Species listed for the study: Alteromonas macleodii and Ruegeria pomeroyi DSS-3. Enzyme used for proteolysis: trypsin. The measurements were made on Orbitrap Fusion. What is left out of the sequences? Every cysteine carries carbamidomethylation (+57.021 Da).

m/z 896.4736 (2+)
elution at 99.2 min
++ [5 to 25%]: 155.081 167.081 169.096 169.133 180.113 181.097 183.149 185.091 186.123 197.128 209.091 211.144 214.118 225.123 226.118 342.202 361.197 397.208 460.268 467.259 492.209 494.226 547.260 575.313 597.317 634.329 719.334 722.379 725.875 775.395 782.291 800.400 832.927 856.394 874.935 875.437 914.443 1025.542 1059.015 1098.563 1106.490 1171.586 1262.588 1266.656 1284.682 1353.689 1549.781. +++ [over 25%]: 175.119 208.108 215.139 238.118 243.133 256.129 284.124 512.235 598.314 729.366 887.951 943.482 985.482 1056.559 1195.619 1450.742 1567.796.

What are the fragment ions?
y1 175.119 | y2 361.197 | y3 460.268 | y6 729.366 | y7 800.400 | y8 914.443 | y9 985.482 | y10 1098.563 | y11 1195.619 | y11²⁺ 598.314 | y12 1266.656 | y13 1353.689 | y14 1450.742 | y14²⁺ 725.875 | b2 243.133 | b3 342.202 | b6 597.317 | b2-H2O 225.123 | a2 215.139 | prec-NH3²⁺ 887.951 | internal PG 155.081 | internal PS-H2O 167.081 | internal AP 169.096 | internal VP-CO 169.133 | internal PI-CO 183.149 | internal PS 185.091 | internal VP 197.128 | internal PI 211.144 | internal APG 226.118 | internal PSA-H2O 238.118 | internal PSA 256.129 | internal PIANA 467.259

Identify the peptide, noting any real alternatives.
- EIVPSAPIANAPGDVWR	0.99

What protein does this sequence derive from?
Beta-lactamase, putative (SPO3636, Q5LMC8, Ruegeria pomeroyi), residues 35 to 51.

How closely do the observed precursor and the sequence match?
The deviation from the calculated m/z of 896.4730 is +0.6 ppm.

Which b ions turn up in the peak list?
b2, b3 and b6.

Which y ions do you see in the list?
y1, y2, y3, y6, y7, y8, y9, y10, y11, y12, y13 and y14.